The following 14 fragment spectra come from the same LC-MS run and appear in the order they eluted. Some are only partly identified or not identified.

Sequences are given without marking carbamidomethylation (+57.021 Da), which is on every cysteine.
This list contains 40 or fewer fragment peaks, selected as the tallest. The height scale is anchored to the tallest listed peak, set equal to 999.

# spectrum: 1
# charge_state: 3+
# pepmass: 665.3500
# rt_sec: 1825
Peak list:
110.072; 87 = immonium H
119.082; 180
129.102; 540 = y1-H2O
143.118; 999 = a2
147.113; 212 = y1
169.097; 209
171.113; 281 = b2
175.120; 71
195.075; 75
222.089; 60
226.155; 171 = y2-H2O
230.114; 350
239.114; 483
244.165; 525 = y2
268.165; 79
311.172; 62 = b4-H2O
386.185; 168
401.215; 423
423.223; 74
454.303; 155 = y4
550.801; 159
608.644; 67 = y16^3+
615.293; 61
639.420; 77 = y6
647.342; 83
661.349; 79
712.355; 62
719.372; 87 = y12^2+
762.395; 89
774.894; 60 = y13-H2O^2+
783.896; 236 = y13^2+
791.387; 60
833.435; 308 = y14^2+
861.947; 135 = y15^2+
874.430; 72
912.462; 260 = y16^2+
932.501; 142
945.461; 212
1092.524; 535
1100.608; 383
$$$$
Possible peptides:
#1 GITGVEDKESW(ox)HGKPLPK - 60%
#2 anything else - 40%

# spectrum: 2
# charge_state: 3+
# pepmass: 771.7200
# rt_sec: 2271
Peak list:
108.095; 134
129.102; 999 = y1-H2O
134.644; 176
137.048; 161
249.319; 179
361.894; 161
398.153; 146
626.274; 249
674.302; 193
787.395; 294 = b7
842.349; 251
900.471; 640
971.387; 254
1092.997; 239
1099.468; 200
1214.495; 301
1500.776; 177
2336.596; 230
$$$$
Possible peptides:
#1 LANIM(ox)DLNKDGSIDFNEFLK - 30%
#2 KSLMDLANDACQLLSGERYK picked at isotope +1 - 30%
#3 anything else - 40%
More than one sequence is compatible with the scan.

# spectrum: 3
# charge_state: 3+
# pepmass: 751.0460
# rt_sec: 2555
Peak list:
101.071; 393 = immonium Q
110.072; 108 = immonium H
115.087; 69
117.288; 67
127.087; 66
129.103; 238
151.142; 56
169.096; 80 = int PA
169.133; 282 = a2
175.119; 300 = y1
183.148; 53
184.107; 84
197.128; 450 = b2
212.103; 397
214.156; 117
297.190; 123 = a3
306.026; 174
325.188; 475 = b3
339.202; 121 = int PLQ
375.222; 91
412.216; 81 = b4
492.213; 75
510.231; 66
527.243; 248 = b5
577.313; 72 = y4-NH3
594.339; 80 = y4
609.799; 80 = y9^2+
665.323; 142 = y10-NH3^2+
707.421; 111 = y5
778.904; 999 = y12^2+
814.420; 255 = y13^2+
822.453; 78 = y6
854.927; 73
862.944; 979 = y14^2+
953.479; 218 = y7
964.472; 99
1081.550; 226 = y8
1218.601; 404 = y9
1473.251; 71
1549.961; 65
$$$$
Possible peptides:
#1 (+26)-LGQSDPAPLQHQMDIYQKR - 90%
Modified residues: an acetaldehyde adduct on the N-terminus
Matched intensity: 77%
Organism: Homo sapiens

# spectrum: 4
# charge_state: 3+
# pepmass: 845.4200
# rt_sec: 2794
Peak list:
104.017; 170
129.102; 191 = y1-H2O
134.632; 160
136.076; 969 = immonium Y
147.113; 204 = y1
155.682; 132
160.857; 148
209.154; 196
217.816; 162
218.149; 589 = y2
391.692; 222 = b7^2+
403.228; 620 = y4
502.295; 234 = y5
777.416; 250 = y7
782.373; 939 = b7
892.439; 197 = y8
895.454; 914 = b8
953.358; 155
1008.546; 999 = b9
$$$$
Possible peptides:
#1 (+26)-TSRPENAIIYNNNEDFQVGQAK - 35%
#2 anything else - 65%

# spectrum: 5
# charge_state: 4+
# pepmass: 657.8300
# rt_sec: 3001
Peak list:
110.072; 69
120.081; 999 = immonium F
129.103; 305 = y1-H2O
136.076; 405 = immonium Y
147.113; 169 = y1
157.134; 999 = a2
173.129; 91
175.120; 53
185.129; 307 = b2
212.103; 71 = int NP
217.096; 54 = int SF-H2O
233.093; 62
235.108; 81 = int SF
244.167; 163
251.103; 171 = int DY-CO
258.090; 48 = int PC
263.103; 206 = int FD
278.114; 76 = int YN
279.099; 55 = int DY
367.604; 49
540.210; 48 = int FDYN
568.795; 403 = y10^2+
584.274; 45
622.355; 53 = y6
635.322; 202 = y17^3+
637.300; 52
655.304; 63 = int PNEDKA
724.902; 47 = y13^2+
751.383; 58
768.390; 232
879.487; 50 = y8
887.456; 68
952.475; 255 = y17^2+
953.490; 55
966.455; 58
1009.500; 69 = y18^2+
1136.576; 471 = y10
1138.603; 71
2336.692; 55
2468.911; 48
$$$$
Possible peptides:
#1 ALFDYNPNEDKAIPCKEAGLSFK picked at isotope +1 - 90%
Modified residues: only the fixed ones
Matched intensity: 82%
Organism: Homo sapiens

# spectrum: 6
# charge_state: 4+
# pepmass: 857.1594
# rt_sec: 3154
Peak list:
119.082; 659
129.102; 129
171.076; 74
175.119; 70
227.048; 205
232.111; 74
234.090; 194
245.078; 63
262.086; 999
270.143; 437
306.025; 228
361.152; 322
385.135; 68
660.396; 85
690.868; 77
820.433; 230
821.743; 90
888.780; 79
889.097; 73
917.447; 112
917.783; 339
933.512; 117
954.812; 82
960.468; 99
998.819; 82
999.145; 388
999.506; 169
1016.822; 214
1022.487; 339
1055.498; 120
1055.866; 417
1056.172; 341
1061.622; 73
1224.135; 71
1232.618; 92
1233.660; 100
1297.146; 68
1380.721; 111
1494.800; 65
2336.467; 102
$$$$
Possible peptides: unassigned

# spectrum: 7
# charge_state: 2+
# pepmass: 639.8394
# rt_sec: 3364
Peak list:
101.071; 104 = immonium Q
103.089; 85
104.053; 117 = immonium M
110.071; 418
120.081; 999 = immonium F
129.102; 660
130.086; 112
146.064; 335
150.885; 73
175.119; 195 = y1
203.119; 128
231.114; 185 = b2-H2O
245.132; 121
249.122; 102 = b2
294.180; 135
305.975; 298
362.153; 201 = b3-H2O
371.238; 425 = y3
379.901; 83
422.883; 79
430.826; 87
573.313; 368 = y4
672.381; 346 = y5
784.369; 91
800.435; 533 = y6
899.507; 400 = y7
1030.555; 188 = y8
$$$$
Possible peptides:
#1 FTMVQVW(ox)PVR - 75%
#2 anything else - 25%

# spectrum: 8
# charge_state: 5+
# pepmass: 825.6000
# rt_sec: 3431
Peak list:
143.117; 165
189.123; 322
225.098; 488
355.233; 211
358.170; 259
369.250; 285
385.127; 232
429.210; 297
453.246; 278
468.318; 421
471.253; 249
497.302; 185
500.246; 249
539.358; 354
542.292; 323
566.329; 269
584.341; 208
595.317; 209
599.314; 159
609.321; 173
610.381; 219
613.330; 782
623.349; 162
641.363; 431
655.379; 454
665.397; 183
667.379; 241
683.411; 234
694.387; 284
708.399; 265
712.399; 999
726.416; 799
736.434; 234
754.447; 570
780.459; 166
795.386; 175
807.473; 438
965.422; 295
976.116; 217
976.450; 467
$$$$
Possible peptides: no reliable match

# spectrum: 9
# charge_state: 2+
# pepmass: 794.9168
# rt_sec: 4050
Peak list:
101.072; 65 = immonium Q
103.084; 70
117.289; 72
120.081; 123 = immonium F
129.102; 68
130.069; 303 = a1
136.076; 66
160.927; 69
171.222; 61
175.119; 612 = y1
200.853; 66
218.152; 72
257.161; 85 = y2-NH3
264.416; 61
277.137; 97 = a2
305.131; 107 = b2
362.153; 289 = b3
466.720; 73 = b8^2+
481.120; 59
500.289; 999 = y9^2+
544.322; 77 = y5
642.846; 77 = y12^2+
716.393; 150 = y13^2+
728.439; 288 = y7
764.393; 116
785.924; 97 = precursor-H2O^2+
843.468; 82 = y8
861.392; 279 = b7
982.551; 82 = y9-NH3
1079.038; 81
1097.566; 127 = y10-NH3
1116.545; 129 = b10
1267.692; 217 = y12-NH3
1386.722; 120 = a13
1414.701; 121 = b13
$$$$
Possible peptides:
#1 (+26)-MFGIDRDAIAQAVR - 85%
#2 anything else - 15%
Modified residues: an acetaldehyde adduct on the N-terminus
Matched intensity: 84%
Organism: Homo sapiens

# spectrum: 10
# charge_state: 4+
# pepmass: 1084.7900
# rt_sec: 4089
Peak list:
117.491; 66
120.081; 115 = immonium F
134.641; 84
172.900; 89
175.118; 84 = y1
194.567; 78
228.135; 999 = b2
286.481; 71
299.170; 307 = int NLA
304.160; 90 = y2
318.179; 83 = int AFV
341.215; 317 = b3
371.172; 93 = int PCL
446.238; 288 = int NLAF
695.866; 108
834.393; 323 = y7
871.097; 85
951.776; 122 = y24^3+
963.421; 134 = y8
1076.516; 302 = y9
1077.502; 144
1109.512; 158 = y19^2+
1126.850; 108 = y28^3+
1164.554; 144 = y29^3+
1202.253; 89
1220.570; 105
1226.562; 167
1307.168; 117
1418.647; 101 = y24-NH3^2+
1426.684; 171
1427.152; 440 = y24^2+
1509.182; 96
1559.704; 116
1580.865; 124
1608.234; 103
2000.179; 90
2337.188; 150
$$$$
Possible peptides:
#1 LNLAFVANLFNTYPCLHKPNNN(deam)DIDMNLLEGESKEER picked at isotope +2 - 20%
#2 LNLAFVANLFNTYPCLHKPNN(deam)NDIDMNLLEGESKEER picked at isotope +2 - 20%
#3 LNLAFVANLFNTYPCLHKPN(deam)NNDIDMNLLEGESKEER picked at isotope +2 - 20%
#4 LNLAFVANLFNTYPCLHKPNNNDIDMN(deam)LLEGESKEER picked at isotope +2 - 20%
#5 anything else - 20%
Organism: Homo sapiens

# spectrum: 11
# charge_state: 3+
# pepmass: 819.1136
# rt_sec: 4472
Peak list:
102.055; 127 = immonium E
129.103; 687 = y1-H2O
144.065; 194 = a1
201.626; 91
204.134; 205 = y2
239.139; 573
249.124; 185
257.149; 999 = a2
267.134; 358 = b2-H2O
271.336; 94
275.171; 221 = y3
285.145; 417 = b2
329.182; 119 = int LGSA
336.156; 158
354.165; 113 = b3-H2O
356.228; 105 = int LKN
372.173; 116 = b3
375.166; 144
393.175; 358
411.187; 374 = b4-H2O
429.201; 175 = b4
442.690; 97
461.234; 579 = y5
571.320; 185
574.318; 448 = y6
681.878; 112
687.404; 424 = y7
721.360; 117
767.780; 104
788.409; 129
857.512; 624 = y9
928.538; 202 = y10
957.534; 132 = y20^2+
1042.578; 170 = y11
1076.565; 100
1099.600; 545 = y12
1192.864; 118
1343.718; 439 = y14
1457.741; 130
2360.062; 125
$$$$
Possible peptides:
#1 (ac)-ELSGLGSALKNPFGNAGLLLGEAGK - 85%
#2 anything else - 15%
Modified residues: acetylation on the N-terminus
Matched intensity: 73%
Organism: Homo sapiens

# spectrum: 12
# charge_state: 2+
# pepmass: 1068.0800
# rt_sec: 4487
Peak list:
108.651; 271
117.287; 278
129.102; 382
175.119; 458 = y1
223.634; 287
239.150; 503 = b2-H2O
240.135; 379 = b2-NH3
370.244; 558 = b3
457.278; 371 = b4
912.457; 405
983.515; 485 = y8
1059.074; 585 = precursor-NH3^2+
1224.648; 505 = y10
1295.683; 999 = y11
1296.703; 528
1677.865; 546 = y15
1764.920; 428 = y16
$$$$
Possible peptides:
#1 QKLSPDAVAQLAFQMAFLR picked at isotope +1 - 90%
Modified residues: none
Matched intensity: 73%
Organism: Homo sapiens

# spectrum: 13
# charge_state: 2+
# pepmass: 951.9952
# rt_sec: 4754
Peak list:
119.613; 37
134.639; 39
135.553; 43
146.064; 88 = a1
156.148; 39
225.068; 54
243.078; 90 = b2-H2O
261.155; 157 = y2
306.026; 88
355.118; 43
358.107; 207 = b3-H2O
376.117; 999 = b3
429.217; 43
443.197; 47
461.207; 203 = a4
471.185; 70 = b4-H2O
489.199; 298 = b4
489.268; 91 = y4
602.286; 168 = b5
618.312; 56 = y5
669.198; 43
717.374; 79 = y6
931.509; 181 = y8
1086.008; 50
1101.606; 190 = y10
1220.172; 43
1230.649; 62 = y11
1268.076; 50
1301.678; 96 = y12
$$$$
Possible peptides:
#1 (+26)-M(ox)SDILAEGITIVEDINK - 90%
Modified residues: an acetaldehyde adduct on the N-terminus and oxidation on M1
Matched intensity: 83%
Organism: Homo sapiens

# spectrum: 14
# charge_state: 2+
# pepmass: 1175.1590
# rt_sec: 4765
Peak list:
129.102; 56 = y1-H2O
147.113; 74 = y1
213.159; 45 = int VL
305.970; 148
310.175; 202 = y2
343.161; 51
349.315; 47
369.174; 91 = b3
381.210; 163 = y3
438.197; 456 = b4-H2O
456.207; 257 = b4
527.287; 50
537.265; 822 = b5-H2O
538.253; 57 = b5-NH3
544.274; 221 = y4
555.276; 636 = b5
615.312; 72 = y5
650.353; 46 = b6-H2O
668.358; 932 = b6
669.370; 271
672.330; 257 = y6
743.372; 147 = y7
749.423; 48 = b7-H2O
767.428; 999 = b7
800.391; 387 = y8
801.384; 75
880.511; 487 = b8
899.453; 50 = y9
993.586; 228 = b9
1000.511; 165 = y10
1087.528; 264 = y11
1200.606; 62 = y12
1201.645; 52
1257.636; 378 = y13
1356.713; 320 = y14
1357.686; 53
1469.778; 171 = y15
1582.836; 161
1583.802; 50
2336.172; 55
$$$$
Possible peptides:
#1 (+26)-IDNSVLVLIVGLSTVGAGAYAYK - 90%
Modified residues: an acetaldehyde adduct on the N-terminus
Matched intensity: 89%
Organism: Homo sapiens

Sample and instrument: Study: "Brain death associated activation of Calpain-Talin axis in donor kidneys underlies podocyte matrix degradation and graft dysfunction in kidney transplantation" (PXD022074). Organism of origin: Homo sapiens. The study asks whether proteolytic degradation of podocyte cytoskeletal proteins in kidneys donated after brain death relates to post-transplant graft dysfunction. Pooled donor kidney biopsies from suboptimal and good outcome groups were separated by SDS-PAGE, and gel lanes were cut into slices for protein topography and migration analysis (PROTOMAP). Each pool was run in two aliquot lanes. Experimental condition: run type: fraction series; material: kidney cortex biopsy, pooled; fraction: gel slice 11. Protease used: trypsin. MS used: Q Exactive HF.